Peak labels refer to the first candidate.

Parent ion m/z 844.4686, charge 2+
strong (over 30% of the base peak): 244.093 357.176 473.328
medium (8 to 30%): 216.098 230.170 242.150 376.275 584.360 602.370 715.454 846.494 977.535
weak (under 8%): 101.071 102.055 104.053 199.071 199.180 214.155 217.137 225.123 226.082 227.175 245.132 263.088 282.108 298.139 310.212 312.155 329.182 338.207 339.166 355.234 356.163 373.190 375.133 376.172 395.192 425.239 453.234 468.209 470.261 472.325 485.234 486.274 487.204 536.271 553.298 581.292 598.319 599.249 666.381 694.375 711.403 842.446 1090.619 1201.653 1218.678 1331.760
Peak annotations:
  376.275 y1
  473.328 y2
  602.370 y3
  715.454 y4
  846.494 y5
  977.535 y6
  1090.619 y7
  1218.678 y8
  1331.760 y9
  666.381 y9 2+
  244.093 b2
  357.176 b3
  470.261 b4
  598.319 b5
  711.403 b6
  842.446 b7
  584.360 y3-H2O
  1201.653 y8-NH3
  226.082 b2-H2O
  339.166 b3-H2O
  453.234 b4-NH3
  581.292 b5-NH3
  694.375 b6-NH3
  216.098 a2
  329.182 a3
  199.180 IL-CO internal
  214.155 LQ-CO internal
  217.137 LM-CO internal
  227.175 IL internal
  242.150 LQ internal
  245.132 LM internal
  263.088 MM internal
  355.234 ILQ internal
  373.190 QLM internal
  376.172 LMM internal
  486.274 LQLM internal
  101.071 immonium Q
  102.055 immonium E
  104.053 immonium M
  230.170 intact tag
ID: NEILQLMMLEPK(+229.16) (prob. 99%)
Modifications: a TMT 6/10/11-plex tag on K12
Chemical formula: C72[13C]4H131N16[15N]O21S2
Error: -1.5 ppm
Explained intensity: 92%
Cleavages seen: 10 of 11
Precursor neutral mass: 1686.923 Da

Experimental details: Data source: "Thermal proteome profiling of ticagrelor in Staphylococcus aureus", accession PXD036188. Species: Staphylococcus aureus. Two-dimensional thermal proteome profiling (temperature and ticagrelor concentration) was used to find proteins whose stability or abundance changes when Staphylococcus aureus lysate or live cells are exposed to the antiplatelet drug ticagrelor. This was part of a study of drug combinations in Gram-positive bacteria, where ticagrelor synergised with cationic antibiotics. The sample: tmt mix: ticagrelor doses and temperatures (2D thermal proteome profiling). The digesting enzyme was trypsin. Instrument: Q Exactive.